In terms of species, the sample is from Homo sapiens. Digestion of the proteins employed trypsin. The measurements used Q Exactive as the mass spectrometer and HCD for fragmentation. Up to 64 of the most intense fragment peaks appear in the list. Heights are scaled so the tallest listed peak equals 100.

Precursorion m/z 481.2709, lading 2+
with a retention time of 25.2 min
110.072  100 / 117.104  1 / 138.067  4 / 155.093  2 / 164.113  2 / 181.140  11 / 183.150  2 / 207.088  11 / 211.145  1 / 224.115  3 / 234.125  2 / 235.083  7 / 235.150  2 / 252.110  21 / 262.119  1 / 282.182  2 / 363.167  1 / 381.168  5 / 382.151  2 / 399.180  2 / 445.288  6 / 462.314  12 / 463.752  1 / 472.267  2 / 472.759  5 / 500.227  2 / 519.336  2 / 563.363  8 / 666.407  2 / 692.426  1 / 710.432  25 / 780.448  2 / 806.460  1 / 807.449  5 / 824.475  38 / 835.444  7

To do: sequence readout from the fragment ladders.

The precursor ion (m/z 481.2709, charge 2+) has a neutral mass of 960.527 Da.

The y-ion series, read from the C-terminus, with a start of 19.018 (water plus a proton):
y1 181.140: +162.122 = R(+6.02)
y(n) 462.314: +281.174 = a gap, left open
y(n) 563.363: +101.049 = T
y(n) 710.432: +147.069 = F
y(n) 824.475: +114.043 = N
Gap between the last y ion and the whole peptide (MH+): 137.06 = H

b ladder, starting at 1.007 for a proton, read from the N-terminus:
b2 252.110: +251.103 = tentatively H + N, order unknown
b3 399.180: +147.070 = F
b4 500.227: +101.047 = T

Result: HNFT[281.174]R[Label:13C(6)], incomplete where a mass is shown.

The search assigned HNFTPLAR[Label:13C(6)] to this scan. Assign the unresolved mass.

The gap of 281.174 is PLA, calculated 281.174.
Calculated mass 960.524 Da; observed 960.527 Da.

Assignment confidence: 99%
Identified fragments: y1 181.140, y4 462.314, y5 563.363, y5²⁺ 282.182, y6 710.432, y7 824.475, b2 252.110, b3 399.180, b4 500.227, y1-NH3 164.113, y2-NH3 235.150, y4-NH3 445.288, y6-H2O 692.426, y7-H2O 806.460, y7-NH3 807.449, b2-NH3 235.083, b3-H2O 381.168, b3-NH3 382.151, a2 224.115, p-H2O²⁺ 472.267, p-NH3²⁺ 472.759, int(PL-CO) 183.150, int(PL) 211.145, int(NF-CO) 234.125, int(NF) 262.119, int(NFT) 363.167, immonium H 110.072